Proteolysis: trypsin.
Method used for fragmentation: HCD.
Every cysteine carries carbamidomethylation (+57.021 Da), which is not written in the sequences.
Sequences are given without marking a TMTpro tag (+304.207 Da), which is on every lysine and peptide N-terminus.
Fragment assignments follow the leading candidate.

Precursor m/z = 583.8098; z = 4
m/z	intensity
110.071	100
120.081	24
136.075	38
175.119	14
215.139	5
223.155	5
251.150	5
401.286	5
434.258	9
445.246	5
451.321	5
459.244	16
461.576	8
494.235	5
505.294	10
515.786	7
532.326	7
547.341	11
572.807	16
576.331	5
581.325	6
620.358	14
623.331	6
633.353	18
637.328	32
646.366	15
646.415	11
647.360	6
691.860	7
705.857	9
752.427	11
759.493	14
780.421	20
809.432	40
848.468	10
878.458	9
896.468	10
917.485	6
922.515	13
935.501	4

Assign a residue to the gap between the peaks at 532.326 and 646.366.
Observed difference: 114.040. Matching residue: asparagine (N). Residue mass: 114.043.

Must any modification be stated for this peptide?
No, nothing to report.

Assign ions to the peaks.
[(175.119, "y_1"), (401.286, "y_3"), (532.326, "y_4"), (646.366, "y_5"), (809.432, "y_6"), (922.515, "y_7"), (434.258, "b_1"), (505.294, "b_2"), (576.331, "b_3"), (633.353, "b_4"), (780.421, "b_5"), (917.485, "b_6"), (459.244, "b_6²⁺"), (515.786, "b_7²⁺"), (572.807, "b_8²⁺"), (637.328, "b_9²⁺"), (705.857, "b_10²⁺"), (752.427, "a_5"), (223.155, "int(HL-CO)"), (251.150, "int(HL)"), (494.235, "int(HLNE)"), (110.071, "imm H"), (120.081, "imm F"), (136.075, "imm Y")]

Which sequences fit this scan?
EAAGFHLNEHLYNMIIR
Certainty: secure

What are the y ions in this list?
y1, y3, y4, y5, y6 and y7.